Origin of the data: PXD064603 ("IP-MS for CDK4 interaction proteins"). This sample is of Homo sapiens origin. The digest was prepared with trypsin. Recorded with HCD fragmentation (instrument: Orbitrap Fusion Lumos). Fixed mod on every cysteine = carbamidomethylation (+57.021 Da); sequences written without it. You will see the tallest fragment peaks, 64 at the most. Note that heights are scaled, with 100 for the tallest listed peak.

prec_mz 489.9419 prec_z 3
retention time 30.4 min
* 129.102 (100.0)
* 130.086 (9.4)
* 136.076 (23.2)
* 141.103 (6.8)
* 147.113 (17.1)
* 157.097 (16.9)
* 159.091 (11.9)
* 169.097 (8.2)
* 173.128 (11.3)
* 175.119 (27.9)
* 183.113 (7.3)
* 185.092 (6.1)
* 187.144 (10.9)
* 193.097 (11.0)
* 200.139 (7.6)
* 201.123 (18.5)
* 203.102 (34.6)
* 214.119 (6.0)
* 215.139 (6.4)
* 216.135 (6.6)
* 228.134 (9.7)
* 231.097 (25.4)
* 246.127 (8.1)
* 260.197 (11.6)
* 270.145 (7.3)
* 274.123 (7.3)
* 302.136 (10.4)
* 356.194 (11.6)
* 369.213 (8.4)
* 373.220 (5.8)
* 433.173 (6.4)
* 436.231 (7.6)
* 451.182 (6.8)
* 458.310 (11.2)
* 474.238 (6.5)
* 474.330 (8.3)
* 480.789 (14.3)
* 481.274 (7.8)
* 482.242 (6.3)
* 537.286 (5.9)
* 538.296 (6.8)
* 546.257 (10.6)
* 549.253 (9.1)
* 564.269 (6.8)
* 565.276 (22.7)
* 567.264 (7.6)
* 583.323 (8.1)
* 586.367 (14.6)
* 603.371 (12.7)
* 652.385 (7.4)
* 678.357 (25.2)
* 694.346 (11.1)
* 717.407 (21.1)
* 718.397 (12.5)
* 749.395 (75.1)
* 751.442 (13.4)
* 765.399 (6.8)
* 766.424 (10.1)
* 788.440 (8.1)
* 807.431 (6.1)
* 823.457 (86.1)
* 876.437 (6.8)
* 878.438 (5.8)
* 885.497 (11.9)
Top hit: VQQVQPAMQAVIR [90%]
Elemental formula: C63H110N20O18S | Calculated monoisotopic mass: 1466.8028 Da | Mass error: +0.8 ppm | From protein: Protein Niban 2 (NIBAN2, Q96TA1) | Measured neutral mass: 1466.804 Da | Order not fixed by the main ion series: V1-Q2, V4-Q5, A10-I12
Assigned peaks:
- 175.12: y1
- 200.14: a2
- 228.13: b2
- 356.19: b3
- 458.31: y4
- 583.32: b5
- 586.37: y5
- 717.41: y6
- 788.44: y7
- 885.50: y8